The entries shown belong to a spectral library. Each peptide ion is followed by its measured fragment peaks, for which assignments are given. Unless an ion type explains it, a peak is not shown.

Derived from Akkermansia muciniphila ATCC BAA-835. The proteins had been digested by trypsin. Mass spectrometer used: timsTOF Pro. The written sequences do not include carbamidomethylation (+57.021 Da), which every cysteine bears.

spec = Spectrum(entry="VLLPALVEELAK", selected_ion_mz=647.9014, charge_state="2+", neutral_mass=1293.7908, data=[(213.158, 7.3, "b2"), (282.182, 1.2, "internal LPA"), (326.243, 1.1, "b3"), (413.238, 1.1, "internal ALVE"), (460.271, 1.9, "y4"), (494.335, 2.7, "b5"), (510.291, 4.6, "internal PALVE"), (541.826, 11.3, "y10++"), (589.310, 7.3, "y5"), (688.390, 9.4, "y6"), (801.469, 11.8, "y7"), (872.506, 4.9, "y8"), (969.558, 100.0, "y9")])
Confidence: 99%

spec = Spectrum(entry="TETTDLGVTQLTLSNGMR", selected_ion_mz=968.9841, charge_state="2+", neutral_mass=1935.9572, data=[(332.146, 4.1, "b3"), (460.200, 3.4, "y4-NH3"), (477.227, 4.6, "y4"), (548.214, 13.4, "b5"), (564.255, 7.9, "y5"), (633.305, 16.8, "a6"), (643.295, 7.0, "b6-H2O"), (661.300, 7.8, "b6"), (677.337, 13.4, "y6"), (718.321, 14.1, "b7"), (752.901, 3.2, "y14++"), (778.382, 17.1, "y7"), (799.391, 3.9, "b8-H2O"), (817.394, 22.3, "b8"), (853.935, 5.6, "y16++"), (891.470, 6.3, "y8"), (918.439, 4.2, "b9"), (1120.579, 10.9, "y10"), (1936.960, 100.0, "precursor")])
Confidence: 99%

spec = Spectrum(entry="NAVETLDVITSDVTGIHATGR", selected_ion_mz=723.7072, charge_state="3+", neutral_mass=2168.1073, data=[(285.155, 36.5, "b3"), (328.187, 8.1, "internal LDV"), (330.167, 15.7, "internal VET"), (333.187, 9.3, "y3"), (397.175, 5.5, "b4-NH3"), (404.220, 12.8, "y4"), (414.197, 29.7, "b4"), (459.205, 8.8, "internal ETLD"), (497.233, 12.3, "b5-H2O"), (498.219, 4.7, "b5-NH3"), (515.245, 17.5, "b5"), (607.806, 35.6, "y12++"), (610.314, 22.9, "b6-H2O"), (628.322, 14.0, "b6"), (664.351, 47.9, "y13++"), (711.386, 25.7, "y7"), (713.886, 20.3, "y14++"), (743.353, 17.0, "b7"), (812.434, 34.8, "y8"), (842.424, 17.2, "b8"), (911.504, 14.9, "y9"), (1026.533, 13.6, "y10"), (1113.563, 26.0, "y11"), (1214.619, 7.4, "y12"), (1327.696, 60.2, "y13"), (1541.788, 78.8, "y15"), (1654.873, 49.7, "y16"), (1738.906, 6.2, "y17-NH3"), (1755.917, 86.6, "y17"), (1866.956, 10.1, "y18-H2O"), (1884.962, 100.0, "y18"), (1966.024, 14.1, "y19-H2O"), (1984.030, 70.6, "y19")])
Confidence: 99%

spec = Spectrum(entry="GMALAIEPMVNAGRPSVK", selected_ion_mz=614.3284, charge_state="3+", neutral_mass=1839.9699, data=[(229.100, 3.6, "internal PM"), (260.108, 37.6, "b3"), (298.213, 3.4, "internal LAI"), (313.187, 3.2, "y6-H2O++"), (373.185, 9.1, "b4"), (464.267, 2.8, "y9++"), (529.798, 2.8, "y10++"), (633.832, 5.7, "y12-H2O++"), (634.334, 16.9, "y12-NH3++"), (643.386, 10.6, "y6"), (699.381, 28.5, "y13++"), (714.420, 4.6, "y7"), (726.387, 8.9, "y14-NH3++"), (828.459, 15.4, "y8"), (927.538, 6.0, "y9"), (1155.622, 100.0, "y11"), (1468.791, 68.0, "y14"), (1581.878, 14.2, "y15")])
Confidence: 98%